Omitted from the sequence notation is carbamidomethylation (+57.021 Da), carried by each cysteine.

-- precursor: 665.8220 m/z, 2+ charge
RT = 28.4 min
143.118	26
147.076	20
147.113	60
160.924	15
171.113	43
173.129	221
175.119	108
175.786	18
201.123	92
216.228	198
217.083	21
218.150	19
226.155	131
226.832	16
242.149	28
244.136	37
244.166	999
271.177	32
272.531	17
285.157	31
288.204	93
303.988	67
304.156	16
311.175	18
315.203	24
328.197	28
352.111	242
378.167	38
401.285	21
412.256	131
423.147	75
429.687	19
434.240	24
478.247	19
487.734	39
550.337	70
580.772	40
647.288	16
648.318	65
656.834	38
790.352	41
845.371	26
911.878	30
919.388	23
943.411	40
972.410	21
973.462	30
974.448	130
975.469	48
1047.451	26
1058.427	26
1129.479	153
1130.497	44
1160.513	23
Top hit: AVLQEYGHEER - 90%
Chemical formula: C57H87N17O20; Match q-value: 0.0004; Protein: E3 ubiquitin-protein ligase TRIM32 (TRIM32, F6RLZ6); Position in protein: 226-236; Protein's organism: Bos taurus; Order not shown by the fragments: A1-V2, Y6-E10
Peak annotations: [(175.119, "y1"), (790.352, "y6"), (919.388, "y7"), (1047.451, "y8"), (580.772, "y9^2"), (171.113, "b2"), (412.256, "b4"), (143.118, "a2")]

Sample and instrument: Material from Bos taurus was analysed. Sample details: material: testes parenchyma. Proteins were subjected to digestion with trypsin. Note that the data were acquired on Q Exactive with HCD fragmentation.